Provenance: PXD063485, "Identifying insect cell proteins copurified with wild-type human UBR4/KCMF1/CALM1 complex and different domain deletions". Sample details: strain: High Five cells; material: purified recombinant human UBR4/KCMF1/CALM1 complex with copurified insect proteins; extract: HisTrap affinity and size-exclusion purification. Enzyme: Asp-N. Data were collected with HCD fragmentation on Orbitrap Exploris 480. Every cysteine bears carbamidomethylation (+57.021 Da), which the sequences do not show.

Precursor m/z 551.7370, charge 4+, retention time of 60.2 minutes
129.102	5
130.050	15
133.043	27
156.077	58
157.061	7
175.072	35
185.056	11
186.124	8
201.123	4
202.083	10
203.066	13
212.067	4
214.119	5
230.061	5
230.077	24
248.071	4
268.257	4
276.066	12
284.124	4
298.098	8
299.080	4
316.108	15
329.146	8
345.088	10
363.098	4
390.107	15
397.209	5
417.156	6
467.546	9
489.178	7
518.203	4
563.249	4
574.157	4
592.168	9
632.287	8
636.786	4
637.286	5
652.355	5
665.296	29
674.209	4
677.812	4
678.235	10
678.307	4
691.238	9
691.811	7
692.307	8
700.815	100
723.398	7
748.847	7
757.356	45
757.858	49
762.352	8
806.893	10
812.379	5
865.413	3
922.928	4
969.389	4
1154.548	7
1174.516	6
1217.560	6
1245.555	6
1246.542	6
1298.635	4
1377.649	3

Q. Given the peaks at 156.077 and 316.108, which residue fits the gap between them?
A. Spacing 160.031 -> cysteine (C) with carbamidomethylation, residue mass 160.031.

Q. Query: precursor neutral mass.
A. 2202.919 Da, which is the difference m/z − 1.00728 multiplied by 4.

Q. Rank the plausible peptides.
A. DSCDNVIAGFRYKCTTCH (high, 99%)

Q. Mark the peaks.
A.
mz,ion
133.043,C(cam) immonium
156.077,y1
175.072,a2
185.056,b2-H2O
186.124,internal-NV-CO
202.083,internal-DN-CO
203.066,b2
214.119,internal-NV
230.061,internal-SC-H2O
230.077,internal-DN
248.071,internal-SC
276.066,internal-CD
298.098,y2-H2O
316.108,y2
329.146,internal-DNV
345.088,b3-H2O
363.098,b3
390.107,internal-CDN
417.156,y3
467.546,y11^3+
489.178,internal-CDNV
518.203,y4
563.249,y8^2+
574.157,b5-H2O
592.168,b5
636.786,y9^2+
637.286,y9^2+ iso1
665.296,y10^2+
674.209,b6-NH3
678.235,y5
691.238,b6
691.811,y11-H2O^2+
692.307,y11-NH3^2+
700.815,y11^2+
748.847,y12-NH3^2+
757.356,y12^2+
757.858,y12^2+ iso1
806.893,y13^2+
969.389,y7

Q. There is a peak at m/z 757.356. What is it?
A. Peak m/z 757.356 -> y12^2+: the last 12 residues (IAGFRYKCTTCH), charge 2+.

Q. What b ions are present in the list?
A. b2, b3, b5 and b6.